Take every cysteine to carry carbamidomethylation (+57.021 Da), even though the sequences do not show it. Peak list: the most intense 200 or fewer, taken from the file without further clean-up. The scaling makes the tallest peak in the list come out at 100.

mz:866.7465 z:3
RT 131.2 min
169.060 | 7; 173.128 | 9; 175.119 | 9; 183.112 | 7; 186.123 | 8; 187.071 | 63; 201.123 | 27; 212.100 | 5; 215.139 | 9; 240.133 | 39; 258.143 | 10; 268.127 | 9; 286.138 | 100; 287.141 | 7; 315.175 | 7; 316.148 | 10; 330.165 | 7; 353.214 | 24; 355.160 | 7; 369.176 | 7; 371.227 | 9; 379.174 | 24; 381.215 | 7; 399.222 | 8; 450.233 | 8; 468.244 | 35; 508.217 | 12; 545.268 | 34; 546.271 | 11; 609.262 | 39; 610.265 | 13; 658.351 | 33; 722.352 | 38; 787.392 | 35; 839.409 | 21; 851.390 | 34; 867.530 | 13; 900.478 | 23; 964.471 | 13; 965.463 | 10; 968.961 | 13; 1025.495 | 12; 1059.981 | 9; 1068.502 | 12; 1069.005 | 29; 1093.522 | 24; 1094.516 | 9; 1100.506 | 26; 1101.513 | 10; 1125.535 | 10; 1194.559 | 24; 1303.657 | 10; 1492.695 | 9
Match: EGVISLEEGKSM[+15.9949]QTELEITEGM[+15.9949]R
ID confidence: 0.99
Molecular formula: C106H180N28O43S2
Calculated mass: 2597.2200 Da
Explained intensity: 81%
Residues the ladder does not order: E1-G2, S5-Q13, G21-M22
What each peak is:
169.060,b2-H2O
173.128,IS-CO internal
175.119,y1
183.112,IS-H2O internal
186.123,GK internal
187.071,b2
201.123,IS internal
215.139,IT internal
258.143,a3
268.127,b3-H2O
286.138,b3
287.141,b3 13C
315.175,y3-CH4SO
330.165,SLE internal
371.227,a4
379.174,y3
381.215,b4-H2O
399.222,b4
468.244,b5-H2O
508.217,y4
545.268,y5-CH4SO
546.271,y5-CH4SO 13C
609.262,y5
610.265,y5 13C
658.351,y6-CH4SO
722.352,y6
787.392,y7-CH4SO
839.409,b8-H2O
851.390,y7
900.478,y8-CH4SO
964.471,y8
1068.502,y19-CH4SO(2+)
1069.005,y19-CH4SO(2+) 13C
1093.522,y9
1094.516,y9 13C
1100.506,y19(2+)
1194.559,y10
1492.695,y13-CH4SO

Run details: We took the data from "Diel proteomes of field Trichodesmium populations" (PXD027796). Sample conditions: organism: Trichodesmium; material: colonies of mixed morphology; setting: open ocean surface, subtropical Atlantic; extract: SDS protein extract, tryptic digest. Protease: trypsin. Analysis was carried out on Q Exactive HF.